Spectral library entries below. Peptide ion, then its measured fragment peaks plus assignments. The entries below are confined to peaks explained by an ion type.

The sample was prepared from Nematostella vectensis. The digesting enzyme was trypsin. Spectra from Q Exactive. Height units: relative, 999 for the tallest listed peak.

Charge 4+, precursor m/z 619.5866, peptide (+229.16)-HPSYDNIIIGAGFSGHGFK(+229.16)
110.071(301) Imm-H;120.081(165) Imm-F;136.075(120) Imm-Y;195.087(61) int. GH;230.170(276) tag ion;
339.233(78) a1;367.228(544) b1;376.275(249) y1;523.343(143) y2;533.302(98) b3-H2O;
551.312(180) b3;577.224(59) int. PSYDN;580.364(500) y3;717.422(307) y4;774.444(181) y5;
829.402(496) b5;861.476(262) y6;915.452(176) a6;926.420(90) b6-NH3;943.445(999) b6;
1008.542(69) y7;1028.534(136) a7;1056.529(257) b7;1065.563(155) y8;1136.602(114) y9;
1193.623(469) y10;1306.708(257) y11;1419.788(74) y12
Confidence: secure